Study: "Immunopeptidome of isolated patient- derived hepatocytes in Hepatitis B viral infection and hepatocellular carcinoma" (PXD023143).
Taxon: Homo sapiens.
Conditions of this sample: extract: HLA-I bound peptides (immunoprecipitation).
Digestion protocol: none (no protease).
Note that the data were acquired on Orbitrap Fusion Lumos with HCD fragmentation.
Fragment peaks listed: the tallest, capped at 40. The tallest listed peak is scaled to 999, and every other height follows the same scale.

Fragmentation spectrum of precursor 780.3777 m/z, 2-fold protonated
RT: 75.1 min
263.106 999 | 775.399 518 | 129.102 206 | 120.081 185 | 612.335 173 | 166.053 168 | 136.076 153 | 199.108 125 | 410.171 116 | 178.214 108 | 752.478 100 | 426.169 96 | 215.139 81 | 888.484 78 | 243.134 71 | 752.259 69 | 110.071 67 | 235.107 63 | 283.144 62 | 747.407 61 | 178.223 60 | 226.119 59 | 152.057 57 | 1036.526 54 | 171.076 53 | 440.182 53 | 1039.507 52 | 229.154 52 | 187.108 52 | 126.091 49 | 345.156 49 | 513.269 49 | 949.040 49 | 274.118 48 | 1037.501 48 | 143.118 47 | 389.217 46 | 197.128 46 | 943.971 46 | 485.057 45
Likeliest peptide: DFFLPKGTEVYPM[+15.9949], probability 0.90
Formula: C74H106N14O21S
Monoisotopic mass: 1558.7378 Da
Precursor error: +2.0 ppm
Matched intensity: 48%
Bond coverage: 5 of 12
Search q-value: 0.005
From protein: Cytochrome P450 2A6 (CYP2A6, P11509)
Location: 382-394
Taxon: Homo sapiens
Observed mass: 1558.741 Da
Peak identities:
y1: 166.053
y3: 426.169
y9: 1037.501
b2: 263.106
b3: 410.171
y2-CH4SO: 199.108
a2: 235.107
PKGTE internal: 513.269
PKGTEV internal: 612.335
Imm-F: 120.081
Imm-Y: 136.076